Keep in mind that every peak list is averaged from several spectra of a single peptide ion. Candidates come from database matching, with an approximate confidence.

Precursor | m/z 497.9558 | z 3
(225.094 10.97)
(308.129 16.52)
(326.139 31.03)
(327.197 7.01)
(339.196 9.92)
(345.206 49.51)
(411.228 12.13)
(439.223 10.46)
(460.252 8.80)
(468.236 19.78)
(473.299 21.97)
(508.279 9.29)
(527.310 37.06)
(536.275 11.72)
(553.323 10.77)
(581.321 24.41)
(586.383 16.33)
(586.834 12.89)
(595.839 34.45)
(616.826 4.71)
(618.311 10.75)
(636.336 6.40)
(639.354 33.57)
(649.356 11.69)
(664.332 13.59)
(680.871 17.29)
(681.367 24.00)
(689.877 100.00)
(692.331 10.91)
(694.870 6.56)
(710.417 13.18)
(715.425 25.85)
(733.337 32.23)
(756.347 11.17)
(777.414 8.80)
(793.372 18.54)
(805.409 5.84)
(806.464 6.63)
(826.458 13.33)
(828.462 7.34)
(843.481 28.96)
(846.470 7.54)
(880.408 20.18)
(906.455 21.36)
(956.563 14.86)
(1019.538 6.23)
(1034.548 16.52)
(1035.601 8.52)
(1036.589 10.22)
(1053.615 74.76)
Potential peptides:
* ITSHPLQELKPTK [0.99]
Mods: none | Share of listed intensity explained: 79% | Order not shown by the fragments: P11-K13
Annotation: y12++ = 689.877; y9 = 1053.615; y3 = 345.206; y9++ = 527.310; y10++ = 595.839; y11++ = 639.354; int. TSH = 326.139; y7 = 843.481; y6 = 715.425; int. PLQEL = 581.321; y12-NH3++ = 681.367; y4 = 473.299; b8 = 906.455; int. PLQE = 468.236; y12-H2O++ = 680.871; int. TSH-H2O = 308.129; y5 = 586.383; y8 = 956.563; y7-NH3 = 826.458; y10-H2O++ = 586.834; a4 = 411.228; b5 = 536.275; b6 = 649.356; int. SH = 225.094; b4 = 439.223; y9-NH3 = 1036.589; int. PLQ = 339.196; a5 = 508.279; y12+++ = 460.252; b7 = 777.414; y9-H2O = 1035.601; y3-H2O = 327.197; b9 = 1019.538

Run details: Sample: Zea mays. Fragmented by CID.